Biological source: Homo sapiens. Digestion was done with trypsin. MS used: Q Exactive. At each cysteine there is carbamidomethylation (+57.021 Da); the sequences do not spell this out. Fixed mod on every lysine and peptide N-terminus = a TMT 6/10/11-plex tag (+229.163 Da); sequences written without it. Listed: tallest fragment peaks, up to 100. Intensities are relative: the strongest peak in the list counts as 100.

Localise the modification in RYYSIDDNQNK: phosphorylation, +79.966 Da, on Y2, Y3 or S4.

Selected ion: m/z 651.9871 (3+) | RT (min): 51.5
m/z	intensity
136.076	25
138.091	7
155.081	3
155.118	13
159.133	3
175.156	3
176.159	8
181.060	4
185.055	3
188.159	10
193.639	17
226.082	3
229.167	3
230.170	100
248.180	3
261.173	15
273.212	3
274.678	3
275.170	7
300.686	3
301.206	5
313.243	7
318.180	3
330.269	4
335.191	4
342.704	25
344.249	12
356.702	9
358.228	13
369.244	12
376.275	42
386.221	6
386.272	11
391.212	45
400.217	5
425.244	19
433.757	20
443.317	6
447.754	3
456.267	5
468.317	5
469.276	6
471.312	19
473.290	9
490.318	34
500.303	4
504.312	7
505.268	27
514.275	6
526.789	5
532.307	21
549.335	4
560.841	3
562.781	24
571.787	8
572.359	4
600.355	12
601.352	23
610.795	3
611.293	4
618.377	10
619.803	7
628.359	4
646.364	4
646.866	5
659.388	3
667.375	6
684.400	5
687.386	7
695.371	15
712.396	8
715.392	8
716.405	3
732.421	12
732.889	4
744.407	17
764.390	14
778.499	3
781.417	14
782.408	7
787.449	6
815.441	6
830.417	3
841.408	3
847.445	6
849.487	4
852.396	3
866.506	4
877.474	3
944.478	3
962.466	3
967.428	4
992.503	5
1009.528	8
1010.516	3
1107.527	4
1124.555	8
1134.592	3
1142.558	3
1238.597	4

The location is S4: RYYS(ph)IDDNQNK. Judged by b_3++ at 356.702 and b_3+ at 712.396, the fit is to S4 and not to Y3. Placement on S4 fits b_2++ at 275.170, b_3++ at 356.702 and b_3+ at 712.396; placement on Y2 does not.

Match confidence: high, 99%
Assigned peaks:
whole tag 230.170
b_4-H3PO4++ 391.212
y_1+ 376.275
y_2+ 490.318
b_6-H3PO4++ 505.268
Imm-Y 136.076
b_7-H3PO4++ 562.781
y_3-NH3+ 601.352
b_2-NH3+ 532.307
b_1++ 193.639
b_3-NH3+ 695.371
b_4-H3PO4+ 781.417
y_4+ 732.421
b_1+ 386.272
y_3+ 618.377
b_3++ 356.702
y_2-NH3+ 473.290
b_6-H3PO4+ 1009.528
b_3+ 712.396
b_7-H3PO4+ 1124.555
y_4-NH3+ 715.392
b_8-H3PO4++ 619.803
b_2++ 275.170
y_5+ 847.445
a_3+ 684.400
b_8-H3PO4+ 1238.597
b_2+ 549.335
y_6+ 962.466
y_5-NH3+ 830.417
b_5-H3PO4++ 447.754